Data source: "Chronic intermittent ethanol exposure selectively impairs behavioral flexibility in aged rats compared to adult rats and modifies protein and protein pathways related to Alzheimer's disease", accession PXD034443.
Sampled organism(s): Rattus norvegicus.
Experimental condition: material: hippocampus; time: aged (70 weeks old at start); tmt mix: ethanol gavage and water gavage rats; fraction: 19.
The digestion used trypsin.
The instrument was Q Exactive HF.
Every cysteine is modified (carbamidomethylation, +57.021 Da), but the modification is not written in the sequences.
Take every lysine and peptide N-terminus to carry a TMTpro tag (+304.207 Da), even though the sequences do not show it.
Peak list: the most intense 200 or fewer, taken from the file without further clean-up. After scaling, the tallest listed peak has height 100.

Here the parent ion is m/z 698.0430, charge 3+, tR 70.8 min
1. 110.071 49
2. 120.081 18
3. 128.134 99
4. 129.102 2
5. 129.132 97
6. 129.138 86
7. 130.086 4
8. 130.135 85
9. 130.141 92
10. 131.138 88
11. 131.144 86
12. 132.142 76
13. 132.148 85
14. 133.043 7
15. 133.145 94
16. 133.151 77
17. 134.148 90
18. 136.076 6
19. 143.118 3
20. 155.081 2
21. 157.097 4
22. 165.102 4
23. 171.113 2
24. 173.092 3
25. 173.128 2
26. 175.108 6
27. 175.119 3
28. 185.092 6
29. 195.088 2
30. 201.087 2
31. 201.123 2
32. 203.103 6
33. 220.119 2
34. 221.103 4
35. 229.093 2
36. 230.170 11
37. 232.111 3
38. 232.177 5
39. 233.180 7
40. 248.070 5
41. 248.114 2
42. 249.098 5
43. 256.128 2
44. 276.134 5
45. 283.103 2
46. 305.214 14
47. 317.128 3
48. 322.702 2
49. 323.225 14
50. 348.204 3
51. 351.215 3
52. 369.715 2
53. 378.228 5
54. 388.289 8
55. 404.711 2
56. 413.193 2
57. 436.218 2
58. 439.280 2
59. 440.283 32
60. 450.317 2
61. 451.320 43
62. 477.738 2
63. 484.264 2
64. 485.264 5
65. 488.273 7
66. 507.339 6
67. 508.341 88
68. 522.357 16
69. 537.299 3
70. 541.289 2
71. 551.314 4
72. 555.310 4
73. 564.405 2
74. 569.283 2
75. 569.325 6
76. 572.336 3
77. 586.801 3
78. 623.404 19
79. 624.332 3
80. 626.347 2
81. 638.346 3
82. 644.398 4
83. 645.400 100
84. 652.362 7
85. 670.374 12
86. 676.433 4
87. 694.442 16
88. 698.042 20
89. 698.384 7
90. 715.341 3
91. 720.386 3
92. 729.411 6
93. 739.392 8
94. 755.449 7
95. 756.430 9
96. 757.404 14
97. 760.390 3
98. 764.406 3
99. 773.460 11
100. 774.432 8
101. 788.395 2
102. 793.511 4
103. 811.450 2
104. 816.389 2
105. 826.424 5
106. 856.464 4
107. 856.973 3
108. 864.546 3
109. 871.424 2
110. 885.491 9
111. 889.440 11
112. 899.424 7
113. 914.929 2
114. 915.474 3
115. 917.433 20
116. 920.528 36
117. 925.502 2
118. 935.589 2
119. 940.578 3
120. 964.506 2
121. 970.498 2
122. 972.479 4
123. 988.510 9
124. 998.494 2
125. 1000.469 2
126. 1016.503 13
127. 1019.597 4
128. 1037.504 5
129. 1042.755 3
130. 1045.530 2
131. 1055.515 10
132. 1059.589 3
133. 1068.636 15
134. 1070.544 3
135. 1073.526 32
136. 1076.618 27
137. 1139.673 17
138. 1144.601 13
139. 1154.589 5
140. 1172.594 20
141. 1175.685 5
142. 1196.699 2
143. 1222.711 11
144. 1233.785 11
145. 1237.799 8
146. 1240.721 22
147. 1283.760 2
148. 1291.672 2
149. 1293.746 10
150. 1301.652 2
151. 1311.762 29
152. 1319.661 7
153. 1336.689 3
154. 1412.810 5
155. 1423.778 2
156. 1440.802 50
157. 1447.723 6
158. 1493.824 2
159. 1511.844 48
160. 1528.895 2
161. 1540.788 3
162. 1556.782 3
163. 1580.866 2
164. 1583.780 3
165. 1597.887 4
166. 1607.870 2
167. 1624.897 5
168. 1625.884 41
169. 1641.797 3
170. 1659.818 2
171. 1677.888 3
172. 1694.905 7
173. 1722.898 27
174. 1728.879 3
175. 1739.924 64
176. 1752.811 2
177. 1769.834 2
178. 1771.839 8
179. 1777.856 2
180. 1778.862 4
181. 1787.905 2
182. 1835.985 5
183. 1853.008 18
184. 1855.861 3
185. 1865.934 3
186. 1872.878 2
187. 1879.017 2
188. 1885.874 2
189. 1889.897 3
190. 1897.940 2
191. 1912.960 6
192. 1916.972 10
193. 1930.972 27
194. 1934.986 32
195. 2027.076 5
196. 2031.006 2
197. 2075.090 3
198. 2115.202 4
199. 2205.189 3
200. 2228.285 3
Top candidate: TTYSCVGVFQHGK [very likely] or TYTSCVGVFQHGK [long shot]
Elemental formula: C81[13C]14H148N20[15N]4O26S
Calculated monoisotopic mass: 2091.1068 Da
Precursor error: +0.2 ppm
Cleavages seen: 10 of 12
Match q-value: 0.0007
Neutral mass: 2091.107 Da
Termini: one end was not made by the enzyme
What each peak is (best match): 110.071 -> Imm-H, 120.081 -> Imm-F, 128.134 -> tag reporter, 129.102 -> int. VG-CO, 129.132 -> tag reporter, 129.138 -> tag reporter, 130.135 -> tag reporter, 130.141 -> tag reporter, 131.138 -> tag reporter, 131.144 -> tag reporter, 132.142 -> tag reporter, 132.148 -> tag reporter, 133.043 -> Imm-C(cam), 133.145 -> tag reporter, 133.151 -> tag reporter, 134.148 -> tag reporter, 136.076 -> Imm-Y, 157.097 -> int. VG, 195.088 -> int. HG, 248.070 -> int. SC, 276.134 -> int. FQ, 305.214 -> tag ion, 317.128 -> int. CVG, 413.193 -> int. FQH, 451.320 -> y1, 508.341 -> y2, 645.400 -> y3, 652.362 -> b3-H2O, 670.374 -> b3, 698.042 -> parent³⁺, 729.411 -> a4, 739.392 -> b4-H2O, 755.449 -> y4-H2O, 756.430 -> y4-NH3, 757.404 -> b4, 773.460 -> y4, 889.440 -> a5, 899.424 -> b5-H2O, 917.433 -> b5, 920.528 -> y5, 988.510 -> a6, 998.494 -> b6-H2O, 1016.503 -> b6, 1019.597 -> y6, 1045.530 -> a7, 1055.515 -> b7-H2O, 1059.589 -> y7-NH3, 1073.526 -> b7, 1076.618 -> y7, 1144.601 -> a8, 1154.589 -> b8-H2O, 1172.594 -> b8, 1175.685 -> y8, 1291.672 -> a9, 1301.652 -> b9-H2O, 1319.661 -> b9, 1447.723 -> b10, 1641.797 -> b12